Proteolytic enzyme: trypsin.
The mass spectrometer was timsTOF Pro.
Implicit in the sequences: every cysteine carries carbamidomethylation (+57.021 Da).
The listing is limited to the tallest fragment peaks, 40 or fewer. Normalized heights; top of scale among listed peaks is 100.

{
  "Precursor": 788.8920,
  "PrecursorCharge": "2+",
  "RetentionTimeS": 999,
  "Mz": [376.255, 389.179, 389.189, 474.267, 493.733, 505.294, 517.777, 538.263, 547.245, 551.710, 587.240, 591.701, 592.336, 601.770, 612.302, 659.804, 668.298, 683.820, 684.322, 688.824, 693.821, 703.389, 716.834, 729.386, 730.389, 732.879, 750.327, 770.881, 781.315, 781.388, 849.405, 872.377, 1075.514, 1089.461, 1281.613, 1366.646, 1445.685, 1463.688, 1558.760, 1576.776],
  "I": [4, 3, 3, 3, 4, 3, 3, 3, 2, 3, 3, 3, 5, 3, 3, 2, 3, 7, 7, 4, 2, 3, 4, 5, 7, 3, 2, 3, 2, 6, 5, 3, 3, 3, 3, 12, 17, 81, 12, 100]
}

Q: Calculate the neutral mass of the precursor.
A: 1575.769 Da, obtained as 2 × (m/z − 1.00728).

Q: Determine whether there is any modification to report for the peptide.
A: None to report.

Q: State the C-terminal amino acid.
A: That is lysine (K).

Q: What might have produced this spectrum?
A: IPSGFSCVHSETKK 99%

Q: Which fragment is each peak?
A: y3 (376.255); y4 (505.294); y5 (592.336); y6 (729.386); y9 (1075.514); y9^2 (538.263); y12 (1366.646); y12^2 (683.820); y13 (1463.688); y13-18 (1445.685); prec (1576.776); int(PSGF) (389.179); y12^2+i (684.322)

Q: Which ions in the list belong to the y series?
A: y3, y4, y5, y6, y9, y12 and y13.

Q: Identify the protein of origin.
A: Serpin peptidase inhibitor, clade G (C1 inhibitor), member 1 (A0A8C1RXI9, Cyprinus carpio), residues 303 to 316 (not unique: other genes encoding it, 3).